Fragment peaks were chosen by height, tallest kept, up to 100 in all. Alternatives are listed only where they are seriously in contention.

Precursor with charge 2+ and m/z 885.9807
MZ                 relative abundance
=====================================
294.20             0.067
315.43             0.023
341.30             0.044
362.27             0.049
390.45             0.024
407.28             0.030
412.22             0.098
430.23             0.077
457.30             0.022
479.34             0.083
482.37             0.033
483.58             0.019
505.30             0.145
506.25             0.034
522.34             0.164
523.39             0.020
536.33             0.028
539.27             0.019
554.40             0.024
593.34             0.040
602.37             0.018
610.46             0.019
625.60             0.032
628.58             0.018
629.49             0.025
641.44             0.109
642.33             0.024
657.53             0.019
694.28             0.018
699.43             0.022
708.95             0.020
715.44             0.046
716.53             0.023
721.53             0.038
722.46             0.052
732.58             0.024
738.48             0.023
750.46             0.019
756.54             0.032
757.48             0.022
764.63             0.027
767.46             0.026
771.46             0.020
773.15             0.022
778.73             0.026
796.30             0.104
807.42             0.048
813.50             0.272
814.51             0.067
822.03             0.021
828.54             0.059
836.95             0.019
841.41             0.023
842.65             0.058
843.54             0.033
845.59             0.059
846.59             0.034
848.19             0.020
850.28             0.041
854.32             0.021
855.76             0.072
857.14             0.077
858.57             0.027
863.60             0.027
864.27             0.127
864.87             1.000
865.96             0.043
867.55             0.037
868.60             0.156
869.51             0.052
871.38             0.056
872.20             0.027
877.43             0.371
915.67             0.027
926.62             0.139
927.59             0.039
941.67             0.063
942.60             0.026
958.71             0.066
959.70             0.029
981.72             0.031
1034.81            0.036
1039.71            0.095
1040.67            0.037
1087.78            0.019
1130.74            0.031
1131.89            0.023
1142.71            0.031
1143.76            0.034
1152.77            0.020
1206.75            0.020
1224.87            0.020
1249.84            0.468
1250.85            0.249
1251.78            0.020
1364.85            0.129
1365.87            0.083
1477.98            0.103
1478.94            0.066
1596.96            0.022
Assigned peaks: b_2 at 294.20, b_4 at 522.34, b_4 isotope at 523.39, y_4-H2O at 536.33, y_4 at 554.40, y_11(2+) at 625.60, y_5 at 641.44, y_5 isotope at 642.33, b_6 at 732.58, y_6-H2O at 738.48, y_6 at 756.54, y_14(2+) at 796.30, y_7 at 813.50, y_7 isotope at 814.51, b_7 at 845.59, b_7 isotope at 846.59, precursor-H2O(2+) at 877.43, y_8 at 926.62, y_8 isotope at 927.59, b_8 at 958.71, b_8 isotope at 959.70, y_9 at 1039.71, y_9 isotope at 1040.67, b_10 at 1130.74, b_10 isotope at 1131.89, y_11 at 1249.84, y_11 isotope at 1250.85, y_12 at 1364.85, y_12 isotope at 1365.87, y_13 at 1477.98, y_13 isotope at 1478.94, b_14 at 1596.96
Possible identities:
#1 [Carbamyl]-HIIDPILIGDSEHIR (prob. 0.85)
Chemical formula: C78H127N23O24; Monoisotopic mass: 1769.9424 Da; Error: +2.5 ppm; Share of listed intensity explained: 46%; Source protein: Phosphate acetyltransferase (BAE27_13435, A0A1E7YSK6); Protein positions: 42-56; Order not shown by the fragments: P5-I6, E12-I14

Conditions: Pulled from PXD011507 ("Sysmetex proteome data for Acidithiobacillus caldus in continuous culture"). The sample derives from Acidithiobacillus caldus. Recorded for this sample: strain: DSM 8584; genome: GCF_000175575.2; setting: axenic continuous culture, 38 °C; medium: Mackintosh basal salt medium with 5 mM potassium tetrathionate, pH 2.0. Proteolysis: trypsin. Instrument: LTQ Orbitrap Elite (fragmentation by CID). Fragment tolerance: 0.5 m/z.